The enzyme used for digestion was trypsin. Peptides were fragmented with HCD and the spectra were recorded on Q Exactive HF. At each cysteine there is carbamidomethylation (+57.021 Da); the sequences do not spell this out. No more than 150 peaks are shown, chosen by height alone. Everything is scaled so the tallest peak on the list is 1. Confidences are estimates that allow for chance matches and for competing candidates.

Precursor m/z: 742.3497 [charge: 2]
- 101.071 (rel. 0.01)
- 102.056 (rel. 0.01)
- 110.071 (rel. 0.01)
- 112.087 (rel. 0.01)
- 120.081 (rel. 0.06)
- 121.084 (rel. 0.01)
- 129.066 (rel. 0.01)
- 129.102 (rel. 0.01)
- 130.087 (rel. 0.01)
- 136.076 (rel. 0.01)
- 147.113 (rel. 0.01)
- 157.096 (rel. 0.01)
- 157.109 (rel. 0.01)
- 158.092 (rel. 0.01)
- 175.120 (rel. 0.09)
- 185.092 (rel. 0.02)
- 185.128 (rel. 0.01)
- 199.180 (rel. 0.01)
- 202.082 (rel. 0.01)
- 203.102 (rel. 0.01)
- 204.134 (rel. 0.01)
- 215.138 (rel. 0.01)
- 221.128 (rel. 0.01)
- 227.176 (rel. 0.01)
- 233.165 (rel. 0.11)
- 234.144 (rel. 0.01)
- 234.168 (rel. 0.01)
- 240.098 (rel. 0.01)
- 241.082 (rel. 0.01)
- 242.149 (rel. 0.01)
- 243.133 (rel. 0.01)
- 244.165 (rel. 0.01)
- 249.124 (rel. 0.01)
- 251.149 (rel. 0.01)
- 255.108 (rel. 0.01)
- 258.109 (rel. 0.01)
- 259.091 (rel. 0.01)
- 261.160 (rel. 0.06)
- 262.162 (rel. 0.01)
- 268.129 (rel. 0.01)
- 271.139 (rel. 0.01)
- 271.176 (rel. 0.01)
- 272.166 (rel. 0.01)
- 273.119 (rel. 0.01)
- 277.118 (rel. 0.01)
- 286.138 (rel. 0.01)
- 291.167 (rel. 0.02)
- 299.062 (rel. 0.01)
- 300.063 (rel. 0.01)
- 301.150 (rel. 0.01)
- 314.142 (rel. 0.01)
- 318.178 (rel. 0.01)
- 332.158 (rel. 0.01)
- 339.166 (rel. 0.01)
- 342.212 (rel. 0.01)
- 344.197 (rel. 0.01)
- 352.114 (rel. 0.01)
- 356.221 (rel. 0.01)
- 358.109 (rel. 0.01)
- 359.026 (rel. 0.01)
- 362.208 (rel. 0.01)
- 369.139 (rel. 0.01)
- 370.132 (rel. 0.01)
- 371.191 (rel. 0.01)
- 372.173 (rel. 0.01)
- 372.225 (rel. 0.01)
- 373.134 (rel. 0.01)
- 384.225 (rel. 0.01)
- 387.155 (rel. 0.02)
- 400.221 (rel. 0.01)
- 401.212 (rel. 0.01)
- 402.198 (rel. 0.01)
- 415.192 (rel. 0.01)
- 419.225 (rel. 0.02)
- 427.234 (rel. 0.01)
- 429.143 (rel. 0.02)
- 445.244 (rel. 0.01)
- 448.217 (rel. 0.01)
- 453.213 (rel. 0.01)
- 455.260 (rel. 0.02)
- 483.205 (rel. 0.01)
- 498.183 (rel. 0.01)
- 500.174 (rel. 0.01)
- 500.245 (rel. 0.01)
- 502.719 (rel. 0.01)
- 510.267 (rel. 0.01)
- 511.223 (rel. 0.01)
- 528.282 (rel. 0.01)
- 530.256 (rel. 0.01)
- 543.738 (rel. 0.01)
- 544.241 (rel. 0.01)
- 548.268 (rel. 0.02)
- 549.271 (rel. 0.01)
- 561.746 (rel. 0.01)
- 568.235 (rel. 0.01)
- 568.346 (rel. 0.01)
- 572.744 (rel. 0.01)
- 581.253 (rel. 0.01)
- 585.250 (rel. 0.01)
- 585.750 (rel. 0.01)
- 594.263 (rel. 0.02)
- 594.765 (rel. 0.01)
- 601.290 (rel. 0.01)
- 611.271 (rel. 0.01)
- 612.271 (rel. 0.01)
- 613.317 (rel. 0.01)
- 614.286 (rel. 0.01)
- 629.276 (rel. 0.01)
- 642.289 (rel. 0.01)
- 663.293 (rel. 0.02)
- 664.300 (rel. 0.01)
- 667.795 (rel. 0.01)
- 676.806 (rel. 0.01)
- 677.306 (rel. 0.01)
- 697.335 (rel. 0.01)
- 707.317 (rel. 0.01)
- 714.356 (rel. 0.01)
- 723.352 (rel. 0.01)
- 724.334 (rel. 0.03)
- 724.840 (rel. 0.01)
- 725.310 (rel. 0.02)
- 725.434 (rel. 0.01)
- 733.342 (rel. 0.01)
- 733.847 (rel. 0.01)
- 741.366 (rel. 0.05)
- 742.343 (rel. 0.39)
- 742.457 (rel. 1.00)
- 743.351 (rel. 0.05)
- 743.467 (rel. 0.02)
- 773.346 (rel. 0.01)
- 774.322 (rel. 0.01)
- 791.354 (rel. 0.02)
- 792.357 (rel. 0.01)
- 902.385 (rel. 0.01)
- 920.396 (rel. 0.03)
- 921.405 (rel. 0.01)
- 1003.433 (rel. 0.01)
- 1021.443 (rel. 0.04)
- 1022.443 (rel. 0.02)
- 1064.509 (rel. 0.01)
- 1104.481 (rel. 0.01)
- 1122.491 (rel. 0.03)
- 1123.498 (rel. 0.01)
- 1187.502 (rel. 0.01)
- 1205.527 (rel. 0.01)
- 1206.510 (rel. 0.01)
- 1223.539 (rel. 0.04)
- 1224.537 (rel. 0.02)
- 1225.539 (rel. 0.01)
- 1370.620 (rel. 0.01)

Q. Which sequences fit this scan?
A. {"LFTTTEQDEQGSK": "very strong, 99%"}

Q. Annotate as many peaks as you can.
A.
| m/z | ion |
|---|---|
| 101.071 | immonium Q |
| 102.056 | immonium E |
| 120.081 | immonium F |
| 121.084 | immonium F iso1 |
| 129.102 | y1-H2O |
| 130.087 | y1-NH3 |
| 147.113 | y1 |
| 185.092 | TT-H2O internal |
| 203.102 | TT internal |
| 221.128 | FT-CO internal |
| 233.165 | a2 |
| 234.144 | y2 |
| 234.168 | a2 iso1 |
| 240.098 | EQ-H2O internal |
| 249.124 | FT internal |
| 255.108 | QGS-H2O internal |
| 258.109 | EQ internal |
| 261.160 | b2 |
| 262.162 | b2 iso1 |
| 273.119 | QGS internal |
| 291.167 | y3 |
| 344.197 | b3-H2O |
| 362.208 | b3 |
| 373.134 | EQD internal |
| 401.212 | y4-H2O |
| 402.198 | y4-NH3 |
| 419.225 | y4 |
| 445.244 | b4-H2O |
| 511.223 | y9^2 |
| 530.256 | y5-H2O |
| 548.268 | y5 |
| 549.271 | y5 iso1 |
| 561.746 | y10^2 |
| 663.293 | y6 |
| 664.300 | y6 iso1 |
| 676.806 | y12-H2O^2 |
| 677.306 | y12-H2O^2 iso1 |
| 733.342 | parent-H2O^2 |
| 733.847 | parent-H2O^2 iso1 |
| 773.346 | y7-H2O |
| 774.322 | y7-NH3 |
| 791.354 | y7 |
| 792.357 | y7 iso1 |
| 902.385 | y8-H2O |
| 920.396 | y8 |
| 921.405 | y8 iso1 |
| 1003.433 | y9-H2O |
| 1021.443 | y9 |
| 1022.443 | y9 iso1 |
| 1104.481 | y10-H2O |
| 1122.491 | y10 |
| 1123.498 | y10 iso1 |
| 1205.527 | y11-H2O |
| 1206.510 | y11-NH3 |
| 1223.539 | y11 |
| 1224.537 | y11 iso1 |
| 1225.539 | y11 iso2 |